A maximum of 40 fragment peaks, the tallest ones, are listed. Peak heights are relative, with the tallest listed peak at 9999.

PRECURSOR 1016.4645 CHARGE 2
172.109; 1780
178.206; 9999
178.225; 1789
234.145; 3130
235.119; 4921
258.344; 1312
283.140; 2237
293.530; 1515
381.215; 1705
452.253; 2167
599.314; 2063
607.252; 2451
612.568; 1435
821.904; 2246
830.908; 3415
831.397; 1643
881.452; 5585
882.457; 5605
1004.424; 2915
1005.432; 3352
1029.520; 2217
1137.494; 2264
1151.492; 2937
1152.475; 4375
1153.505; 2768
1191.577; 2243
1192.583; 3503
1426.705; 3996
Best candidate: AGEDPHSFYFPGQFAFSK 90%
Modified residues: none; Theoretical neutral mass: 2030.9163 Da; Cleavages seen: 8 of 17; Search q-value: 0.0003
What each peak is:
ion	m/z
y2	234.145
internal-PGQ	283.140
y3	381.215
y4	452.253
y5	599.314
b6	607.252
y14-NH3(2+)	821.904
y8	881.452
y8 M+1	882.457
b9	1004.424
b9 M+1	1005.432
b10	1151.492
y10	1191.577

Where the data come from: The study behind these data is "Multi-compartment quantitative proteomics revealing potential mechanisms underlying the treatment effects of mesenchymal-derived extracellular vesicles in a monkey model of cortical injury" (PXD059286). The sample is from Macaca mulatta. Sample conditions: material: depleted plasma; health: cortical injury of primary motor cortex; time: 14 days after injury (before second infusion). Protease used: trypsin. Peptides were fragmented with HCD and the spectra were recorded on Orbitrap Fusion Lumos.